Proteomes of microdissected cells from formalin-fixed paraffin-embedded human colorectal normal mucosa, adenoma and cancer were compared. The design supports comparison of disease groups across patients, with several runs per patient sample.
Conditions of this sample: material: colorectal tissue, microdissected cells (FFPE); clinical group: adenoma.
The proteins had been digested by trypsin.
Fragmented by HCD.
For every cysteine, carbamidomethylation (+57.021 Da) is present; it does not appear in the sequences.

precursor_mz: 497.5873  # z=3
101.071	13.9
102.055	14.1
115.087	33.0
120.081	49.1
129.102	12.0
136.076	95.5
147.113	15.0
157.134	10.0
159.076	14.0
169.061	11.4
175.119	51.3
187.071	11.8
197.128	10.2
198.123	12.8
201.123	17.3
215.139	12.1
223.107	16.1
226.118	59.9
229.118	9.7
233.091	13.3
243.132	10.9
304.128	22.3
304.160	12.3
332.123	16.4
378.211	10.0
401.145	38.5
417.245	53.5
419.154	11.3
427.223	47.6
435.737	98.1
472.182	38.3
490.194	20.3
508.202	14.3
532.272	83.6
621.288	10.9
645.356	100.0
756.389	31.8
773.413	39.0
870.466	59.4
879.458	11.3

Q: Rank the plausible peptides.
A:
1. EGYSALPQLDIER: 99%

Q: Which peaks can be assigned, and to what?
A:
- y5, 645.36
- y7++, 435.74
- immonium Y, 136.08
- y4, 532.27
- int PQ, 226.12
- y7, 870.47
- y3, 417.25
- y1, 175.12
- y7-NH3++, 427.22
- y6, 773.41
- y6-NH3, 756.39
- b5-H2O, 490.19
- int LD-CO, 201.12
- b3-H2O, 332.12
- b5, 508.20
- a1, 102.06
- a2, 159.08
- immonium Q, 101.07
- int PQ-CO, 198.12
- y2, 304.16
- int IE-CO, 215.14
- b2, 187.07
- b2-H2O, 169.06
- b4-H2O, 419.15
- b6, 621.29
- int IE, 243.13
- int LD, 229.12

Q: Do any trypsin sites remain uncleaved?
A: No missed sites.